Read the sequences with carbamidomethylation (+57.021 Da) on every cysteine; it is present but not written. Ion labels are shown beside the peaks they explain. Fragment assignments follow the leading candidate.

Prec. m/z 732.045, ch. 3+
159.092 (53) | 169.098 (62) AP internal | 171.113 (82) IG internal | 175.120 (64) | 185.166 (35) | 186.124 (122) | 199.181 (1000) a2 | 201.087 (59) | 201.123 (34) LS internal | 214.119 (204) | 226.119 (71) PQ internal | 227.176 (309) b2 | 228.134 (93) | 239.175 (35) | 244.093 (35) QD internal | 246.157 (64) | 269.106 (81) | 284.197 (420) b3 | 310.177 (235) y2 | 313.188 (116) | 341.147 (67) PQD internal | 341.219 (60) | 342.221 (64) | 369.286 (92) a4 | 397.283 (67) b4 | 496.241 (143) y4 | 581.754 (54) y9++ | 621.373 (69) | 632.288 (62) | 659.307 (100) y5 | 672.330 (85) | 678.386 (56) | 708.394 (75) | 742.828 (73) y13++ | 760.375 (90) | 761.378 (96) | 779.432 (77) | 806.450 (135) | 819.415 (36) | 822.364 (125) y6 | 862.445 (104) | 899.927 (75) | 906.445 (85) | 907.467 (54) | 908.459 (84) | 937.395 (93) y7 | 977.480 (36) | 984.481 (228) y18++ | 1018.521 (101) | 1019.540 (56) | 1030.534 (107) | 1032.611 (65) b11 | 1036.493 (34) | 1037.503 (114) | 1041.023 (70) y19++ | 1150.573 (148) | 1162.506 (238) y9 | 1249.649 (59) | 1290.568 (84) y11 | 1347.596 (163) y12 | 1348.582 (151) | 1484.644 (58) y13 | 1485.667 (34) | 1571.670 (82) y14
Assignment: IIGLLLSHGGAPQDYYGEYK, probability 99%
Modifications: none
Elemental formula: C102H152N24O30
Intensity explained: 57%
Cleavages seen: 14 of 19
Order not fixed by the main ion series: G10-A11, P12-Q13, G17-E18, Y19-K20

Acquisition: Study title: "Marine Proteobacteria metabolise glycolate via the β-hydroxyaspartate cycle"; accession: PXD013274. The biological material was derived from Paracoccus denitrificans PD1222. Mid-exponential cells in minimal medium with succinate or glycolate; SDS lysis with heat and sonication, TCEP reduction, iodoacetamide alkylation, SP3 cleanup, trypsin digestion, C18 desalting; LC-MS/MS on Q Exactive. enzyme=trypsin. The instrument was Q Exactive.